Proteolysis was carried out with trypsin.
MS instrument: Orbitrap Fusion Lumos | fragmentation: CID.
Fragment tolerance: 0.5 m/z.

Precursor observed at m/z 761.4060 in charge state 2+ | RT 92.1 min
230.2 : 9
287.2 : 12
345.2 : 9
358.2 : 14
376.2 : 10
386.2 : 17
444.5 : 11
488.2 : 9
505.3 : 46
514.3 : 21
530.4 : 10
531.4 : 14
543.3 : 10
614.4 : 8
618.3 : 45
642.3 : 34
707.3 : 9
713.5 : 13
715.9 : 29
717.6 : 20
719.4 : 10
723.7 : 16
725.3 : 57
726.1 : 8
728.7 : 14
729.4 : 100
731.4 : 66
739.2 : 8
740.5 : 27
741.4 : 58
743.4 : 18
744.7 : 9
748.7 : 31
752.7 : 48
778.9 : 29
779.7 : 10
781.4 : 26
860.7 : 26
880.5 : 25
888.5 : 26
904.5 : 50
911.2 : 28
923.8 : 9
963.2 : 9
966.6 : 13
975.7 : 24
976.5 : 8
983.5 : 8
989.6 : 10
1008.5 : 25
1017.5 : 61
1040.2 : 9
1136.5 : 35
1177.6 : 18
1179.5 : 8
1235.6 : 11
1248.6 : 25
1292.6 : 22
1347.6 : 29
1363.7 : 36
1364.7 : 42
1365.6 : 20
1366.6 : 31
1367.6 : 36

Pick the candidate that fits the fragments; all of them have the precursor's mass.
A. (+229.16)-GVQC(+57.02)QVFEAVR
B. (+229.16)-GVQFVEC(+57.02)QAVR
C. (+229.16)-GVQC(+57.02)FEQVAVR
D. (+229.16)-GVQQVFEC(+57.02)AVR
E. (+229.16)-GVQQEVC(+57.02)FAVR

Final answer: D, (+229.16)-GVQQVFEC(+57.02)AVR. Matches (b and y ions) = 11 for A, 11 for B, 12 for C, 18 for D and 14 for E.

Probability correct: 99%
Peak labels: b1 287.2; y3 345.2; a2 358.2; b2 386.2; y4-NH3 488.2; y4 505.3; b3 514.3; a4 614.4; y10(2+) 618.3; b4 642.3; b5 741.4; precursor-H2O(2+) 752.7; y6 781.4; y7 880.5; b6 888.5; a7 989.6; y8 1008.5; b7 1017.5; y9 1136.5; b8 1177.6; y10 1235.6; b9 1248.6; b10 1347.6